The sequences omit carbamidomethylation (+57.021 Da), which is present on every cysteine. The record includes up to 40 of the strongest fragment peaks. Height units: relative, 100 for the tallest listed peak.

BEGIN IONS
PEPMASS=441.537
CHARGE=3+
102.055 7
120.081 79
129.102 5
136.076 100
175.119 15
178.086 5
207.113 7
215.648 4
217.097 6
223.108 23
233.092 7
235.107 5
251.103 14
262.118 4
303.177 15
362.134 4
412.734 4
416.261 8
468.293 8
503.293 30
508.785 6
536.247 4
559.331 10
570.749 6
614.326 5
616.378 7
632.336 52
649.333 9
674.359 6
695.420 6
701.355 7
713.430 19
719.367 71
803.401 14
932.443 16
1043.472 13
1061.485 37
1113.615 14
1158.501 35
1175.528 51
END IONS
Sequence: FNEEEDEVRR
Confidence: 0.99
Share of listed intensity explained: 39%
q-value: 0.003
Observed mass: 1321.589 Da
Peaks accounted for: F immonium at 120.081, y9 at 1175.528, y8 at 1061.485, y9-NH3 at 1158.501, y7 at 932.443, y1 at 175.119, y6 at 803.401, y8-H2O at 1043.472, y4 at 559.331, E immonium at 102.055, y5 at 674.359, b2 at 262.118, y3²⁺ at 215.648

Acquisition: In terms of species, the sample is from Nicotiana benthamiana. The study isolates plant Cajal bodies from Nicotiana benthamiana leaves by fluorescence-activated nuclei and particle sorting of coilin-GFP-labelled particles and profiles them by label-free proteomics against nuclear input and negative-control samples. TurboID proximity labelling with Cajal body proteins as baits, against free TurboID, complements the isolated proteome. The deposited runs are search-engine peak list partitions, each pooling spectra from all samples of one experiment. Sample details: material: leaf nuclear fractions and isolated Cajal bodies; extract: fluorescence-activated sorted nuclei and particles, crosslink reversed; method: label-free, Orbitrap Exploris 480, top20 HCD; pooled peak list. The peptides come from proteins digested with trypsin. These are deconvoluted peaks, so an ion of higher charge, the precursor included, can appear at its 1+ m/z.